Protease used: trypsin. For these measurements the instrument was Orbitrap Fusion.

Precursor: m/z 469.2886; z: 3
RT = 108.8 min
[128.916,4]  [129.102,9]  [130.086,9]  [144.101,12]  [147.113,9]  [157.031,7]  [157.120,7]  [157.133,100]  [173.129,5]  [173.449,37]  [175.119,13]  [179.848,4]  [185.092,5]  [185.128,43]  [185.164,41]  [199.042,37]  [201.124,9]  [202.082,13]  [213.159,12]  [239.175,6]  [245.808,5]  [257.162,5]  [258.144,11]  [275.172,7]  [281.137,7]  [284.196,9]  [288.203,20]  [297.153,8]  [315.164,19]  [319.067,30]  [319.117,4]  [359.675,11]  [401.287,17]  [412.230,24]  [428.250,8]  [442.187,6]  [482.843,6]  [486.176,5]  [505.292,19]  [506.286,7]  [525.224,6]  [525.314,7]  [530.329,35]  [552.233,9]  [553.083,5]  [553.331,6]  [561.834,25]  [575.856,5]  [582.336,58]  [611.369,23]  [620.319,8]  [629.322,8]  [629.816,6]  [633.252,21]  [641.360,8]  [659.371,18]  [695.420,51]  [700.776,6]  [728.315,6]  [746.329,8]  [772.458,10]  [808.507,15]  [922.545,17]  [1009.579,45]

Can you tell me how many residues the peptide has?
Residue count: 13.

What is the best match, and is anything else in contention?
ALVLSNLLGIHQK
How sure: 0.98
Alternatives: none

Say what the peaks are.
129.102 [y1-H2O], 130.086 [y1-NH3], 147.113 [y1], 157.133 [a2], 173.129 [int. LS-CO], 185.128 [b2], 185.164 [int. LV-CO], 201.124 [int. LS], 202.082 [int. SN], 213.159 [int. LV], 257.162 [y2-H2O], 258.144 [y2-NH3], 275.172 [y2], 284.196 [b3], 297.153 [int. LSN-H2O], 315.164 [int. LSN], 412.230 [y3], 428.250 [int. LSNL], 505.292 [y9(2+)], 525.314 [y4], 561.834 [y10(2+)], 582.336 [y5], 611.369 [y11(2+)], 695.420 [y6], 808.507 [y7], 922.545 [y8], 1009.579 [y9]

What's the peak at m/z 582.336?
The peak at m/z 582.336 belongs to y5, i.e. the last 5 residues (GIHQK), charge 1+.

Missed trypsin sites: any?
Zero.

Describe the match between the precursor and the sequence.
The calculated value is m/z 469.2890, and the resulting error is -0.9 ppm.